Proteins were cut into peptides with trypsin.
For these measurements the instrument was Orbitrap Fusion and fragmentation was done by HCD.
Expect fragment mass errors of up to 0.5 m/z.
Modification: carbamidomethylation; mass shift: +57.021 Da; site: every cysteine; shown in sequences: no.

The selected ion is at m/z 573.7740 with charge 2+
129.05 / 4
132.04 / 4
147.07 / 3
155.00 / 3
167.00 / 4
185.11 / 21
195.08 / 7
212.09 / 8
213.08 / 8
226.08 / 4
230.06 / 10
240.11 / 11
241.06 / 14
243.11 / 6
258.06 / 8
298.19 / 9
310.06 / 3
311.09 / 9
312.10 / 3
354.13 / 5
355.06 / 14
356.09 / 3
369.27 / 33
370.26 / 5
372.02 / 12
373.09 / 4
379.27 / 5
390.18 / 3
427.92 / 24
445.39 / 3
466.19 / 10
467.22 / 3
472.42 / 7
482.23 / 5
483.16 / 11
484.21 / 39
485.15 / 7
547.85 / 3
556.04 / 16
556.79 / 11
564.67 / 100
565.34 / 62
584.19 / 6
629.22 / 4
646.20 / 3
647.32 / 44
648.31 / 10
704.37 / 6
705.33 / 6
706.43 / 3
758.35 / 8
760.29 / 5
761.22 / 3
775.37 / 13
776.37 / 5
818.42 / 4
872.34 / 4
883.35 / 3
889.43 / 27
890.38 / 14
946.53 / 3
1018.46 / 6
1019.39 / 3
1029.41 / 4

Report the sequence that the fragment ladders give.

The neutral mass of the precursor (m/z 573.7740, 2+) is 1145.533 Da.

y series | from C-terminus | start H2O + H+ (19.018):
y ion 185.11: +166.09 = an unread stretch
y ion 298.19: +113.08 = L/I
y ion 369.27: +71.08 = A
y ion 484.21: +114.94 = D
y ion 647.32: +163.11 = Y
y ion 775.37: +128.05 = K/Q
y ion 889.43: +114.06 = N
y ion 1018.46: +129.03 = E
Subtract the last y ion from the whole peptide (MH+): 128.08 = K/Q

b fragments, read from the N-terminus, starting with one proton (1.007):
b2 258.06: +257.05 = possibly A + W, or C(+57.02) + P, or E + K/Q, or R + T
b3 372.02: +113.96 = N

Reading, N- to C-terminus: (K/Q)EN(K/Q)YDAL[gap 166.09] (unresolved stretches are given as masses). Each L may be isoleucine.

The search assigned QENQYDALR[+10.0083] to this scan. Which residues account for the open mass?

166.09 Da is R[+10.0083], whose residues add up to 166.109.
The whole peptide comes to 1145.534 Da, against 1145.533 measured.

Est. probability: 99%
Fragment ions: 167.00 -> y(1)-H2O, 185.11 -> y(1), 230.06 -> a(2), 240.11 -> b(2)-H2O, 241.06 -> b(2)-NH3, 258.06 -> b(2), 298.19 -> y(2), 354.13 -> b(3)-H2O, 355.06 -> b(3)-NH3, 356.09 -> b(3)-NH3 13C, 369.27 -> y(3), 370.26 -> y(3) 13C, 372.02 -> b(3), 373.09 -> b(3) 13C, 445.39 -> y(7)^2, 466.19 -> y(4)-H2O, 482.23 -> b(4)-H2O, 483.16 -> b(4)-NH3, 484.21 -> y(4), 485.15 -> y(4) 13C, 564.67 -> precursor-H2O^2, 629.22 -> y(5)-H2O, 646.20 -> b(5)-NH3, 647.32 -> y(5), 648.31 -> y(5) 13C, 758.35 -> y(6)-NH3, 760.29 -> b(6)-H2O, 775.37 -> y(6), 776.37 -> y(6) 13C, 872.34 -> y(7)-NH3, 889.43 -> y(7), 890.38 -> y(7) 13C, 1018.46 -> y(8), 1019.39 -> y(8) 13C